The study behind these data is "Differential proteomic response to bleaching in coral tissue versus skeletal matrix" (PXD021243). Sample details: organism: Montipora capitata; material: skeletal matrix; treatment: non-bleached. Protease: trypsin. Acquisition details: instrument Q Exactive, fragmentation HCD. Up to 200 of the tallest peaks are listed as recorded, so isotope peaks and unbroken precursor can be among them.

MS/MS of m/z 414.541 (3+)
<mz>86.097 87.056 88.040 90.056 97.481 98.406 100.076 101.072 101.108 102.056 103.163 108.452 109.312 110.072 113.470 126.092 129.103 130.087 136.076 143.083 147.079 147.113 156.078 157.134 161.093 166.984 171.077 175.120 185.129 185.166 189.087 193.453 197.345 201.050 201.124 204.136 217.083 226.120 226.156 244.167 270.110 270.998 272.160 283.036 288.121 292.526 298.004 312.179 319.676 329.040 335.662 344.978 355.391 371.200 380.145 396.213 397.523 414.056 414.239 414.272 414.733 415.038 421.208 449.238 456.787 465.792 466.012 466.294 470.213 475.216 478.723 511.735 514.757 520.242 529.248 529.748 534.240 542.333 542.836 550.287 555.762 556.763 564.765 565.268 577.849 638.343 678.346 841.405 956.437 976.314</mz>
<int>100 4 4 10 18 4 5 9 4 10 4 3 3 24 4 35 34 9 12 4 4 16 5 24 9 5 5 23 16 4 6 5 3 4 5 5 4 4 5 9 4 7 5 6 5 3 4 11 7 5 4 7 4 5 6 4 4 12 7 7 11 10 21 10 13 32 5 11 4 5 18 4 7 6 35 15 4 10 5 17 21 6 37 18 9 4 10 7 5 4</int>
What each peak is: 86.097 is imm(L/I), 564.765 is y9 2+, 529.248 is y8 2+, 157.134 is a2, 110.072 is imm(H), 175.120 is y1, 555.762 is y9-H2O 2+, 421.208 is y6 2+, 478.723 is y7 2+, 565.268 is y9 2+ 13C, 550.287 is y4, 185.129 is b2, 529.748 is y8 2+ 13C, 136.076 is imm(Y), 312.179 is y2, 449.238 is y3, 678.346 is y5, 101.072 is imm(Q), 841.405 is y6, 520.242 is y8-H2O 2+, 380.145 is int(TDY), 189.087 is int(TD-CO), 956.437 is y7, 288.121 is int(ATD), 470.213 is y7-NH3 2+, 270.110 is int(ATD-H2O), 217.083 is int(TD), 88.040 is imm(D)
ID: IATDYQTHHR - 0.99
Modifications: none
Formula: C53H80N18O17
Theoretical neutral mass: 1240.5949 Da
Bonds covered: 9 of 9
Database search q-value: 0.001
Observed mass: 1240.601 Da
Residues whose order the peaks leave open: none